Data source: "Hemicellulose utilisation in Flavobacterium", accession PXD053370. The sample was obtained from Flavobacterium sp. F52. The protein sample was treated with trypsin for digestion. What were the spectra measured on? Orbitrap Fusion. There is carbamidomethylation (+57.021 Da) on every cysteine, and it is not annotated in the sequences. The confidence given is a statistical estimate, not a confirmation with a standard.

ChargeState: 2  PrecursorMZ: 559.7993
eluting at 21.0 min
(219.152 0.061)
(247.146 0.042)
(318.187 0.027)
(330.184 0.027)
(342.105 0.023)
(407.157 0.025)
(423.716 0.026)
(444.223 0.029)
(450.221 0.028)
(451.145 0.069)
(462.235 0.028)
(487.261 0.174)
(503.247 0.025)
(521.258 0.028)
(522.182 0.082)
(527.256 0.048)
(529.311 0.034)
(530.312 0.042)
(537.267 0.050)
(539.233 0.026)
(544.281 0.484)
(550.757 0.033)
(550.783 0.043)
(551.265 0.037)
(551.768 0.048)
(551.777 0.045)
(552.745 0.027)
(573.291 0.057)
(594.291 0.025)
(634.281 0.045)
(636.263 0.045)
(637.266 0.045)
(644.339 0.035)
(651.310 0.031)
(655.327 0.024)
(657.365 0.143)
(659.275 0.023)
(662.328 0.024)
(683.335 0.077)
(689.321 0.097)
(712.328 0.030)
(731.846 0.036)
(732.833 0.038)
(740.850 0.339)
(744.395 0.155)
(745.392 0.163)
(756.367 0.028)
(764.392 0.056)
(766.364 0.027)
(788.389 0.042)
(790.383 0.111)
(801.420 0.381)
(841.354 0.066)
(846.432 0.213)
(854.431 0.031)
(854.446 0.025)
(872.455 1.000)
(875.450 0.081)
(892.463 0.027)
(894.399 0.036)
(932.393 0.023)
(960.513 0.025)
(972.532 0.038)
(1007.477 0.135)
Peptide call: FVAGSIGPTNR
Conf.: 0.99
PTMs: none; Molecular formula: C49H79N15O15; Precursor mass error: -3.5 ppm; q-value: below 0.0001; Observed mass: 1117.584 Da
Marked peaks: a2 219.152, b2 247.146, b5-H2O 444.223, b5 462.235, y4 487.261, y5-NH3 527.256, y5 544.281, y6 657.365, y7 744.395, y8 801.420, y9-H2O 854.446, y9 872.455